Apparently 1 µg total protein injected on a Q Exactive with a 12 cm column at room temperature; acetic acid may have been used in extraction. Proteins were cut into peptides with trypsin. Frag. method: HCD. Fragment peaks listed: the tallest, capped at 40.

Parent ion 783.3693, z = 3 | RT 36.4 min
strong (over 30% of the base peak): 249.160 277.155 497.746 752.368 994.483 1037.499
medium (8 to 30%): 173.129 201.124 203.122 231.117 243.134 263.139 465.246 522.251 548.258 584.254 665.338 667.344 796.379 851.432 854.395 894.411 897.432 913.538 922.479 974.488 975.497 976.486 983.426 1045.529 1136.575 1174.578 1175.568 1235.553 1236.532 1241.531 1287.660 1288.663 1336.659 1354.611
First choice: AGFGGHGAGAAENSGLPTETTGFGGK (probable, 90%)
Calculated monoisotopic mass: 2347.0829 Da
Precursor mass error: +1.3 ppm
Bond coverage: 9 of 25
Marked peaks: 465.246 = y5 | 667.344 = y7 +TT | 796.379 = y8 +E | 897.432 = y9 +T | 994.483 = y10 +P | 497.746 = y10^2 | 584.254 = b7 | 854.395 = b11 | 983.426 = b12 +E | 1241.531 = b15 +NSG | 1354.611 = b16 +L | 976.486 = y10-H2O